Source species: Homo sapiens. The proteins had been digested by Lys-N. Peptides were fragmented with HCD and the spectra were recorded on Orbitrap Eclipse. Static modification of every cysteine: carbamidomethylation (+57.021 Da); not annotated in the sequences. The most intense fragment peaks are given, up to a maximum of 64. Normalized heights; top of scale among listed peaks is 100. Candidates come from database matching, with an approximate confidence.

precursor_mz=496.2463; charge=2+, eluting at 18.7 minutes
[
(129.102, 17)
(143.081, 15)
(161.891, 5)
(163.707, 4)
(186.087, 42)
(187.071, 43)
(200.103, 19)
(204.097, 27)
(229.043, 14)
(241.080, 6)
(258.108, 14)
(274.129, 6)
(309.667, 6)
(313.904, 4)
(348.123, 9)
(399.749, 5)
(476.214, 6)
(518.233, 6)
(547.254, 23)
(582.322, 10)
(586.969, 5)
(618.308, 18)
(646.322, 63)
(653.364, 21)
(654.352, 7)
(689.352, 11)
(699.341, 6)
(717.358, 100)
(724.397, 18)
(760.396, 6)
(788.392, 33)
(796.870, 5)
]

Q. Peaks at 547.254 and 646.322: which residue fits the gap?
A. Between the peaks lies a gap of 99.068, matching valine (V), for which the residue mass is 99.068.

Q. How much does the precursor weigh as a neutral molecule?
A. 990.478 Da, found by subtracting 1.00728 from the m/z and multiplying the difference by 2.

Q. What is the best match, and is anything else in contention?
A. KAM[Oxidation]EAVAAQG, 99%

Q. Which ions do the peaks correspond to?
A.
| m/z | ion |
|---|---|
| 143.08 | AA internal |
| 186.09 | y2-H2O |
| 187.07 | y2-NH3 |
| 200.10 | AQ internal |
| 204.10 | y2 |
| 258.11 | y3-NH3 |
| 274.13 | b5 2+ |
| 348.12 | AM[Oxidation]E internal |
| 476.21 | b4 |
| 547.25 | b5 |
| 582.32 | b6-CH4SO |
| 646.32 | b6 |
| 653.36 | b7-CH4SO |
| 699.34 | b7-H2O |
| 717.36 | b7 |
| 724.40 | b8-CH4SO |
| 760.40 | a8 |
| 788.39 | b8 |

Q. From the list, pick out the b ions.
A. b4, b5, b6, b7 and b8.

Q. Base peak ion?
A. The ion b7 gives the peak at m/z 717.358; it corresponds to the first 7 residues (KAMEAVA), charge 1+.